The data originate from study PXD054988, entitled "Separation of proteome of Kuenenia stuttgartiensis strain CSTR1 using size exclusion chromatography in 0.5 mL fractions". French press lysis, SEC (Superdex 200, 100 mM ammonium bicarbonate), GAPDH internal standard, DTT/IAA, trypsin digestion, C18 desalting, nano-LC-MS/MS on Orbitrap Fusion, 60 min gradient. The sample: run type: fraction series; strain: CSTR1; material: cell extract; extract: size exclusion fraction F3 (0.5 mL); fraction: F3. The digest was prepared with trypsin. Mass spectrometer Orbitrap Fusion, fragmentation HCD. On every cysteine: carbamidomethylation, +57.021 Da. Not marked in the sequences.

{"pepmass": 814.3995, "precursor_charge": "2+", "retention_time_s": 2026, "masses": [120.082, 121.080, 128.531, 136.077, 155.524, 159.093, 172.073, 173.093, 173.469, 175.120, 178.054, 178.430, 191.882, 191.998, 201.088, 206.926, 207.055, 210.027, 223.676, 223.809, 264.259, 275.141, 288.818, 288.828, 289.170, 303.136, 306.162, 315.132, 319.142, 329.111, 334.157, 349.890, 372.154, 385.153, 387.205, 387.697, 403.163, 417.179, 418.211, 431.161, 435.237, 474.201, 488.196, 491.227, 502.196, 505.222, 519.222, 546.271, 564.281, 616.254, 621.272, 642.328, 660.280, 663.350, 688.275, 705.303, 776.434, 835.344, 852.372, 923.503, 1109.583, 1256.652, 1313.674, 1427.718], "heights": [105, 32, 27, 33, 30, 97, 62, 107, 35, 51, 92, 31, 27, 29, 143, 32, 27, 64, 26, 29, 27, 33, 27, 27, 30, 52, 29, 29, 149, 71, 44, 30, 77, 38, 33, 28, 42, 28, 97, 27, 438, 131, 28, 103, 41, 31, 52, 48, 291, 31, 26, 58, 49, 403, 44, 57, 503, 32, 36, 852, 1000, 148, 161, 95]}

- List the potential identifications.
  AENGFWFIVEPYR, very strong, 99%

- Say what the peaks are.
  175.12 is y1, 435.24 is y3, 564.28 is y4, 663.35 is y5, 776.43 is y6, 923.50 is y7, 1109.58 is y8, 1256.65 is y9, 1313.67 is y10, 1427.72 is y11, 201.09 is b2, 315.13 is b3, 372.15 is b4, 519.22 is b5, 705.30 is b6, 852.37 is b7, 418.21 is y3-NH3, 546.27 is y4-H2O, 502.20 is b5-NH3, 688.28 is b6-NH3, 835.34 is b7-NH3, 173.09 is a2, 491.23 is a5, 172.07 is internal NG, 306.16 is internal FW-CO, 319.14 is internal NGF, 334.16 is internal FW, 505.22 is internal NGFW, 120.08 is imm(F), 136.08 is imm(Y), 159.09 is imm(W)

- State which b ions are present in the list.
  b2, b3, b4, b5, b6 and b7.